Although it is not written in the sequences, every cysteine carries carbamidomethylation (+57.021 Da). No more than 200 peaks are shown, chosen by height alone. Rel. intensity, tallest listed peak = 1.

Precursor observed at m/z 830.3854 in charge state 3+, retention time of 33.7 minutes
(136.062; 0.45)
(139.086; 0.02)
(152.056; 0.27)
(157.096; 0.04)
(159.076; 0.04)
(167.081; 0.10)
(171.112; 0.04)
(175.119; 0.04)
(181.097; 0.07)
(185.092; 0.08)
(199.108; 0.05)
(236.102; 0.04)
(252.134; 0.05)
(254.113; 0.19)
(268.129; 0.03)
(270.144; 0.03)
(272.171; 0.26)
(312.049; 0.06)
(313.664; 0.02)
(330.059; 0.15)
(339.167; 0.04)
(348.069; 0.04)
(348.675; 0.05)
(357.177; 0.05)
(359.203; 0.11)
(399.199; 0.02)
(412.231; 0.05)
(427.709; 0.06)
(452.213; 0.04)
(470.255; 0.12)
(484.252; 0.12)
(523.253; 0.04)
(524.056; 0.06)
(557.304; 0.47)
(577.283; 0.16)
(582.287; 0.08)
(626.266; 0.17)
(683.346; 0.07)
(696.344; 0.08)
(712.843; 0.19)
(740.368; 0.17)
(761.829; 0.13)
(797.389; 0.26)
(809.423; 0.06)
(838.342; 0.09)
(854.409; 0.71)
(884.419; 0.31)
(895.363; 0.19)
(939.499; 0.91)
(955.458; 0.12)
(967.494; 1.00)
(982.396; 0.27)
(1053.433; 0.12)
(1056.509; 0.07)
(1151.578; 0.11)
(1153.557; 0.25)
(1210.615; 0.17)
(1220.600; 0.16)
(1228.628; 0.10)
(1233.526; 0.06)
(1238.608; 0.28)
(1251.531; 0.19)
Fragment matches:
mz,ion
157.096,SP-CO internal
159.076,b2
167.081,SP-H2O internal
171.112,PT-CO internal
175.119,y1
181.097,PT-H2O internal
185.092,SP internal
199.108,PT internal
252.134,PTA-H2O internal
270.144,PTA internal
272.171,y2
313.664,y6-H3PO4²⁺
357.177,SPTA internal
359.203,y3
399.199,y9-H3PO4²⁺
412.231,b4
427.709,b9²⁺
484.252,b10²⁺
557.304,y5
577.283,y13-H3PO4²⁺
626.266,y13²⁺
683.346,b7
712.843,y16-H3PO4²⁺
740.368,b8
761.829,y16²⁺
797.389,y9-H3PO4
838.342,y8
854.409,b9
884.419,y10-H3PO4
895.363,y9
939.499,a10
955.458,y11-H3PO4
967.494,b10
982.396,y10
1053.433,y11
1056.509,y12-H3PO4
1151.578,b12
1153.557,y13-H3PO4
1210.615,a13
1220.600,b13-H2O
1233.526,y13-H2O
1238.608,b13
1251.531,y13
Call: ASPRPSSGNIPSSPTASGGGS[+79.9663]PTSPR (prob. 0.99)
Molecular formula: C98H162N33O41P | Mass error: +0.0 ppm | Intensity explained: 80% | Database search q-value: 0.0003 | Source protein: Bridging integrator 2 (BIN2, Q9UBW5) | Protein positions: 424-449 | Protein's organism: Homo sapiens | Precursor neutral mass: 2488.134 Da | Peptide ends: one end was not made by the enzyme

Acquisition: Sample: Homo sapiens. Recorded for this sample: material: cancer cell line. Enzymatic digestion was performed using trypsin. Acquisition instrument: Q Exactive Plus.